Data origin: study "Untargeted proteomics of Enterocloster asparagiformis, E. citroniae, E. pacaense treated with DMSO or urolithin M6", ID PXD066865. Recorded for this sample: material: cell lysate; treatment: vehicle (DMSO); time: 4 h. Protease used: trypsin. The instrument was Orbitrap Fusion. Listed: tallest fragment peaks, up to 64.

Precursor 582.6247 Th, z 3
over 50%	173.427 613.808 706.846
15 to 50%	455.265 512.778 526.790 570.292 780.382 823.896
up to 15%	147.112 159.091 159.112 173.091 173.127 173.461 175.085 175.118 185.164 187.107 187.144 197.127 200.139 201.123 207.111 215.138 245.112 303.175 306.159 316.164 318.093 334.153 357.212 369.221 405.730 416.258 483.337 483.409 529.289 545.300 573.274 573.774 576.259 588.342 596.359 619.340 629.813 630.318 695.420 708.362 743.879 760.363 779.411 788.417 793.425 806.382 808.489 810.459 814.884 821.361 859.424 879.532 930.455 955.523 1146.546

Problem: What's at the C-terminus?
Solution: Arginine (R).

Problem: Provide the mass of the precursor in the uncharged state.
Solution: (m/z − 1.00728) × 3 = 1744.852 Da.

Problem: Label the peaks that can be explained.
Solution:
m/z 175.118: y1 +R
m/z 810.459: y7
m/z 405.730: y7++
m/z 455.265: y8++ +V
m/z 512.778: y9++ +D
m/z 570.292: y10++ +D
m/z 613.808: y11++ +S
m/z 706.846: y12++ +W
m/z 780.382: y13++ +F
m/z 823.896: y14++ +S
m/z 187.107: b2 +VS
m/z 793.425: y7-NH3
m/z 814.884: y14-H2O++
m/z 316.164: b3-H2O
m/z 159.112: a2
m/z 197.127: internal-VP
m/z 306.159: internal-FW-CO
m/z 318.093: internal-SDD
m/z 334.153: internal-FW
m/z 159.091: imm. W

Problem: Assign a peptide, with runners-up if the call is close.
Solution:
- VSFWSDDVPVEGPRR, almost certain, 99%

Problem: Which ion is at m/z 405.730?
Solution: The signal at m/z 405.730 is annotated y7++: the last 7 residues (PVEGPRR), charge 2+.